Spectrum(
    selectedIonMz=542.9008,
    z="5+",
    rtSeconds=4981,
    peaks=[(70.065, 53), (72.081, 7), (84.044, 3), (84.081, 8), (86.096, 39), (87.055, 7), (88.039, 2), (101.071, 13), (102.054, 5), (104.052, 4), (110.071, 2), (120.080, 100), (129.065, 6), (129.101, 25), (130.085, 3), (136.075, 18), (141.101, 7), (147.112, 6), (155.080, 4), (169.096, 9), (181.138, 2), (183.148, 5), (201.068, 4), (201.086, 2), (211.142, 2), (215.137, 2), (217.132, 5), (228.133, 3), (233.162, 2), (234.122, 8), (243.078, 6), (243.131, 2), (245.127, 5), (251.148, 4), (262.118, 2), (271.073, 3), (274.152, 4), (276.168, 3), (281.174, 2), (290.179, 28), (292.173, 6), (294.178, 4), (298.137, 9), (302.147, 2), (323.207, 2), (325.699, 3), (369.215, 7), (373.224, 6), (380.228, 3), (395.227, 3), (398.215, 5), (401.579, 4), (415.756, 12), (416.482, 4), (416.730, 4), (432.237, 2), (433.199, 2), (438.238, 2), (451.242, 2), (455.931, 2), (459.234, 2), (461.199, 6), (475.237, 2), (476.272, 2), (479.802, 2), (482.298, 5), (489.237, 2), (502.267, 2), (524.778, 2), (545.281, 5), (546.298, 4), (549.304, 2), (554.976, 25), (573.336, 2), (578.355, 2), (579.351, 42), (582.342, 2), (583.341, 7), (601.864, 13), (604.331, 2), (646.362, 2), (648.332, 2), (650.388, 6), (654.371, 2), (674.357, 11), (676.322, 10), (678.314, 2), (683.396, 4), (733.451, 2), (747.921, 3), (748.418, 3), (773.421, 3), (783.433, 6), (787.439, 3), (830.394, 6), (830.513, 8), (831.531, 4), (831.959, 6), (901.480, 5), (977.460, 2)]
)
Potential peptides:
1. GAFRIEINFPAEYPFKPPKITFK | confident
Modified residues: none
Molecular formula: C133H196N30O31
Theoretical neutral mass: 2709.4683 Da
Error: -0.2 ppm
Backbone bonds with an ion: 16 of 22
Protein match: Ubiquitin-conjugating enzyme E2 L3 (UBE2L3, P68036)
Location: 49-71
Fragment assignments: 70.065 -> Imm-P; 84.044 -> Imm-E-H2O; 84.081 -> Imm-K-NH3; 86.096 -> Imm-L/I; 87.055 -> Imm-N; 101.071 -> a2; 102.054 -> Imm-E; 120.080 -> Imm-F; 129.065 -> b2; 129.101 -> y1-H2O; 130.085 -> y1-NH3; 136.075 -> Imm-Y; 141.101 -> int PA-CO; 147.112 -> y1; 169.096 -> int PA; 201.086 -> int AE; 215.137 -> int IT; 217.132 -> int FP-CO; 228.133 -> int IN; 234.122 -> int NF-CO; 243.131 -> int IE; 245.127 -> int FP; 262.118 -> int NF; 276.168 -> y2-H2O; 294.178 -> y2; 298.137 -> int PAE; 323.207 -> int KPP; 373.224 -> int PFK; 395.227 -> y3; 401.579 -> y10(3+); 415.756 -> y7(2+); 432.237 -> b4; 451.242 -> b8(2+); 455.931 -> y11(3+); 461.199 -> int PAEY; 479.802 -> y8(2+); 524.778 -> b9(2+); 546.298 -> int FRIE; 554.976 -> y14(3+); 601.864 -> y10(2+); 646.362 -> a6; 674.357 -> b6; 683.396 -> y11(2+); 733.451 -> y6; 747.921 -> y12(2+); 748.418 -> y12(2+) M+1; 783.433 -> y13(2+); 787.439 -> b7; 830.513 -> y7; 831.959 -> y14(2+); 901.480 -> b8

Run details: Derived from Homo sapiens. Experimental condition: strain: U2OS; material: cells; method: SILAC labelling, Q Exactive. The protein sample was treated with trypsin for digestion. Fragmentation was carried out by HCD.